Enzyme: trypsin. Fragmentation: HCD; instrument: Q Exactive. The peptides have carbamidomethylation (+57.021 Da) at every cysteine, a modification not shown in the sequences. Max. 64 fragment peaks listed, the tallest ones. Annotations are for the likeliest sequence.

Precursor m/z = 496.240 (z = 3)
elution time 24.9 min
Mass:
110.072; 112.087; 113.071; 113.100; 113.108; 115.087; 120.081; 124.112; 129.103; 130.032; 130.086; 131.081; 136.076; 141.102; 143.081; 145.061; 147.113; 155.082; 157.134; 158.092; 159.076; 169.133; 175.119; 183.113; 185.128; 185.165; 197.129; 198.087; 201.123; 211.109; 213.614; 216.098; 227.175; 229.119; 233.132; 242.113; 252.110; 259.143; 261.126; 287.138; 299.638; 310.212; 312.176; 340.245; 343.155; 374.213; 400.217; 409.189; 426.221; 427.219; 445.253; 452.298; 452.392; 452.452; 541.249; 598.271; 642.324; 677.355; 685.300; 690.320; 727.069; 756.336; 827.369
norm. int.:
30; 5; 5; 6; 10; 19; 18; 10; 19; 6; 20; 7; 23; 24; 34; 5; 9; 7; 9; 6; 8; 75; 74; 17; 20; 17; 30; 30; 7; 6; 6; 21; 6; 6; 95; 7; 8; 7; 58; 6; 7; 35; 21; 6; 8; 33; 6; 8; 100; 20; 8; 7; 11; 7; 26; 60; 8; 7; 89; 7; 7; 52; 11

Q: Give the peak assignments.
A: 110.072 immonium H, 112.087 immonium R-17, 115.087 internal-AA-28, 131.081 internal-SA-28, 143.081 internal-AA, 145.061 internal-GS, 157.134 internal-LA-28, 158.092 y(1)-17, 159.076 internal-SA, 175.119 y(1), 185.128 internal-LA, 197.129 b(2)-64, 198.087 internal-AGS-18, 213.614 y(3)^2+, 216.098 internal-AGS, 227.175 internal-LL, 233.132 a(2), 252.110 internal-NH, 261.126 b(2), 299.638 y(5)^2+, 310.212 b(3)-64, 312.176 y(2), 343.155 y(6)^2+, 374.213 b(3), 409.189 y(3)-17, 426.221 y(3), 445.253 b(4), 541.249 y(4), 598.271 y(5), 642.324 b(7)-18, 685.300 y(6), 756.336 y(7), 827.369 y(8)

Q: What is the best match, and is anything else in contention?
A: M[+15.9949]LLAAGSAASGN[+0.9840]NHR
Chance of being right: 98%

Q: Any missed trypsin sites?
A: Zero missed sites.

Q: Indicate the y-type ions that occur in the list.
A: y1, y2, y3, y4, y5, y6, y7 and y8.